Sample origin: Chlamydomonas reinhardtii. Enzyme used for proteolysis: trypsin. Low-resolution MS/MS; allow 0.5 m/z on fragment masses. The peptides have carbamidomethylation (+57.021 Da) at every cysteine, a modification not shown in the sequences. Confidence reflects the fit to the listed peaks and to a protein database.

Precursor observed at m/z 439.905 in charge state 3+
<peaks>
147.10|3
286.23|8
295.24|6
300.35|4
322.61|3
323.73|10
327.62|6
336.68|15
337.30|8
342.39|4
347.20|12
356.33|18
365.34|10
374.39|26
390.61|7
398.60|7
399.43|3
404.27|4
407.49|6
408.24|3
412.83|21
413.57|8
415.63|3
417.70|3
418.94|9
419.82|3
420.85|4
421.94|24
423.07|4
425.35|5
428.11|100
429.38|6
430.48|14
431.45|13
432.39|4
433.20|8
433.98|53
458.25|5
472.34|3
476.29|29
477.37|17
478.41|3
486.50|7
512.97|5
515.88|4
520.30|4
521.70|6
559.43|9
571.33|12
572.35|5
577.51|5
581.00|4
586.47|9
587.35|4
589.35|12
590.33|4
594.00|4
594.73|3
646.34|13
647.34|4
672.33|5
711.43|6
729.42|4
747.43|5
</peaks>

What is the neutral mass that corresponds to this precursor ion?
Take the m/z, subtract 1.00728, multiply what remains by 3, and you get 1316.693 Da.

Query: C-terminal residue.
K (lysine).

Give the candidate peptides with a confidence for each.
IRTAETGLEAEK - 99%

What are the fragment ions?
433.98 parent-18^3
476.29 y4
374.39 y7^2
421.94 b8^2
412.83 b8-18^2
356.33 b7-18^2
336.68 b6^2
646.34 y6
571.33 b5
589.35 y5
347.20 y3
365.34 b7^2 or y7-18^2
323.73 y6^2
586.47 b11^2
286.23 b5^2
711.43 b7-18
747.43 y7
672.33 b6
458.25 y4-18
590.33 y5 isotope
729.42 b7
647.34 y6 isotope
147.10 y1

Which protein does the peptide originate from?
Nitrogen regulatory protein PII (GLB1, A0ABF7PHF3), residues 181 to 192 (other genes whose proteins hold it: 1).

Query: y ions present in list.
y1, y3, y4, y5, y6 and y7.

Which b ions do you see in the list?
b5, b6, b7, b8 and b11.

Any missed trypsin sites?
Yes, 1; the enzyme did not cut after R2.